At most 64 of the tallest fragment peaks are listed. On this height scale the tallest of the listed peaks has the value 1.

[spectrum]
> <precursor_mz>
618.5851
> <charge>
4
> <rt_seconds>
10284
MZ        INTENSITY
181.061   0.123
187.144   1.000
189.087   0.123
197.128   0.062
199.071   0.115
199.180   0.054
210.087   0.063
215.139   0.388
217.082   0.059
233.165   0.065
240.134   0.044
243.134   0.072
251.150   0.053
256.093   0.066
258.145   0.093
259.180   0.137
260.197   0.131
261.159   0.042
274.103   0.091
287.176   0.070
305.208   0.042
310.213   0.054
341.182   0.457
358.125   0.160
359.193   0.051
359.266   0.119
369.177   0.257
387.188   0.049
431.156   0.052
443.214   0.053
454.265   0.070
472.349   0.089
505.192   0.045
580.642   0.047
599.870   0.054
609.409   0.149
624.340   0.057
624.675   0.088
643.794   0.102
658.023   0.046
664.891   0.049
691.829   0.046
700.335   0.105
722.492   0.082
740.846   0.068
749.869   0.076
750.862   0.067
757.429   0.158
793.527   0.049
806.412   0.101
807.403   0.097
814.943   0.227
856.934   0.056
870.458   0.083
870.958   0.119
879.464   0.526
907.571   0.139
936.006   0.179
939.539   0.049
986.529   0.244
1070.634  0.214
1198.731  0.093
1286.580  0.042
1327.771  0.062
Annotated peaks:
260.197,y2
359.266,y3
472.349,y4
609.409,y5
305.208,y5 2+
722.492,y6
793.527,y7
907.571,y8
1070.634,y9
1198.731,y10
599.870,y10 2+
1327.771,y11
757.429,y12 2+
814.943,y13 2+
879.464,y14 2+
936.006,y15 2+
624.340,y15 3+
986.529,y16 2+
658.023,y16 3+
217.082,b2
274.103,b3
387.188,b4
870.458,y14-H2O 2+
870.958,y14-NH3 2+
199.071,b2-H2O
256.093,b3-H2O
369.177,b4-H2O
189.087,a2
359.193,a4
187.144,internal IT-CO
197.128,internal IT-H2O
215.139,internal IT
240.134,internal EK-H2O
243.134,internal IE
251.150,internal LH
258.145,internal EK
431.156,internal EDW
624.675,y15 3+ 13C
Hits:
#1 ESGLITIEDWEKYNALHLVIK - 0.99
Molecular formula: C114H179N27O34 | Calculated mass: 2470.3108 Da | Precursor error: +0.2 ppm | Share of listed intensity explained: 71% | Neutral mass: 2470.311 Da

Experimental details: The sample derives from Chlorobaculum tepidum TLS. Sample conditions: material: whole cell lysate; time: 20 hours post incubation. The protease used was trypsin. Frag. method: HCD.